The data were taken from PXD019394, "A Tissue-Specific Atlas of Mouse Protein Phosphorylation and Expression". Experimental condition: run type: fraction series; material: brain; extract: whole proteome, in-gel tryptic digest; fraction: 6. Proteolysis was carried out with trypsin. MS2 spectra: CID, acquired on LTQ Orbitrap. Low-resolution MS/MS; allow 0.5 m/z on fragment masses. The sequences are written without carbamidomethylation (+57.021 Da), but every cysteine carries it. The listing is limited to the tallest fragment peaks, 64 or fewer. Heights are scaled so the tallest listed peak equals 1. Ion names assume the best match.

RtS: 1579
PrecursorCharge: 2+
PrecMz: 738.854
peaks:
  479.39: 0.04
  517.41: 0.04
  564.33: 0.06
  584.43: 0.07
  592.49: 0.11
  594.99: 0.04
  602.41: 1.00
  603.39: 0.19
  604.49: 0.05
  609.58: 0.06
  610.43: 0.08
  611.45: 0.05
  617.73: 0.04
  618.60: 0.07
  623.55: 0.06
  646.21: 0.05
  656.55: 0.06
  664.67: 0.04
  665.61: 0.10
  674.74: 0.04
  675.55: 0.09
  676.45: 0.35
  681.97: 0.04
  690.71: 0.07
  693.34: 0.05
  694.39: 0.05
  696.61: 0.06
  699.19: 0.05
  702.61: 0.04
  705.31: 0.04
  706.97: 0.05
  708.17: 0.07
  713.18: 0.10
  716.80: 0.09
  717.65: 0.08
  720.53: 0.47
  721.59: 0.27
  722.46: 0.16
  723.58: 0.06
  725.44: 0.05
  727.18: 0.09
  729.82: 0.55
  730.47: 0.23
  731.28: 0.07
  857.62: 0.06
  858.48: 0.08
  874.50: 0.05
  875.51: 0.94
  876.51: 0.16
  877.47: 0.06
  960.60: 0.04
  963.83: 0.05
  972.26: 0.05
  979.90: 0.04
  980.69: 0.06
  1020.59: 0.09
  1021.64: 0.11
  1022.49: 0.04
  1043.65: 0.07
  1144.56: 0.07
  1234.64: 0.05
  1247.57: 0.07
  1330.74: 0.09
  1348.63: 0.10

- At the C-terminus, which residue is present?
  K, lysine.

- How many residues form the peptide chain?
  It has 13 residues.

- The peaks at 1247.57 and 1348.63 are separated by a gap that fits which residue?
  With a residue mass of 101.05, threonine (T) matches the gap of 101.06.

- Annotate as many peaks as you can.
  y5 = 602.41 | y8 = 960.60 | y11 = 1247.57 | y12 = 1348.63 | b5 = 517.41 | b8 = 875.51 | b10 = 1043.65 | b11 = 1144.56 | b12 = 1330.74 | y5-H2O = 584.43 | b8-NH3 = 858.48 | precursor-H2O²⁺ = 729.82 | y5 iso1 = 603.39 | b8 iso1 = 876.51

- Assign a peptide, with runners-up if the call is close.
  KTTGEENDPATWK
Reliability: secure

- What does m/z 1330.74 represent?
  The ion at m/z 1330.74 is b12, corresponding to the first 12 residues (KTTGEENDPATW), charge 1+.

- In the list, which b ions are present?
  b5, b8, b10, b11 and b12.

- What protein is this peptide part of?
  Isoform 6 of Dynamin-1-like protein (Dnm1l, Q8K1M6-6), residues 77 to 89.

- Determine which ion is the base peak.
  m/z 602.41 is due to y5, that is, the last 5 residues (PATWK), charge 1+.